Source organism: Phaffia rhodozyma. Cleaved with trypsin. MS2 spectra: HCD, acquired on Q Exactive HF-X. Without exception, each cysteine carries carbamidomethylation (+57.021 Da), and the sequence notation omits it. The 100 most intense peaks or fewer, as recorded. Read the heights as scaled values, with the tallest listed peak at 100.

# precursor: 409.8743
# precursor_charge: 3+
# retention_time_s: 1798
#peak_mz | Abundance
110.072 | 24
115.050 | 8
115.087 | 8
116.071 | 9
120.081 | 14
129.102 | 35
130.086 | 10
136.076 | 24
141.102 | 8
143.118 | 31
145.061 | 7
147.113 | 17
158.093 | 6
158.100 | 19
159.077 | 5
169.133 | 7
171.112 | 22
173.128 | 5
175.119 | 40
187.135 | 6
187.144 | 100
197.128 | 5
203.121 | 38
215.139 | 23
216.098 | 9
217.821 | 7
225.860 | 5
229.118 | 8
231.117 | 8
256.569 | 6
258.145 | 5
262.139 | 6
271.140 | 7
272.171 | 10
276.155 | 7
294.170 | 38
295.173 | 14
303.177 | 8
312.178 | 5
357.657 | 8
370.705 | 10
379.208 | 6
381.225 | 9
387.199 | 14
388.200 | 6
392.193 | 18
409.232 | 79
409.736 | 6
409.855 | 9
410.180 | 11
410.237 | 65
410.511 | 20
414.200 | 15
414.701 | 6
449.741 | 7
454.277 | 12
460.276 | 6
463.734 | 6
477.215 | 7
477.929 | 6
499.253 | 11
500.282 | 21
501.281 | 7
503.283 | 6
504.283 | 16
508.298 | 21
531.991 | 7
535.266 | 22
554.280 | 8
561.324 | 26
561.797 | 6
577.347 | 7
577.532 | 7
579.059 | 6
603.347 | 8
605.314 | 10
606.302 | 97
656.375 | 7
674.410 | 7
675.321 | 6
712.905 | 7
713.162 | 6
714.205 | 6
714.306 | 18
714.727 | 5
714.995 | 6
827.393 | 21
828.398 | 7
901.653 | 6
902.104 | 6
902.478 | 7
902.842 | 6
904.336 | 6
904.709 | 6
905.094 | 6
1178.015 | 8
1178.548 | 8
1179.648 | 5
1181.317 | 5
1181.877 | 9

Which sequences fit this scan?
MVAVLCNHQR (confident)

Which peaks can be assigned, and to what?
110.072 [H immonium]; 158.093 [y1-NH3]; 175.119 [y1]; 203.121 [a2]; 231.117 [b2]; 303.177 [y2]; 357.657 [y5(2+)]; 414.200 [y6(2+)]; 414.701 [y6(2+) iso1]; 463.734 [y7(2+)]; 499.253 [y8(2+)]; 554.280 [y4]; 714.306 [y5]; 827.393 [y6]; 828.398 [y6 iso1]

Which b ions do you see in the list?
b2.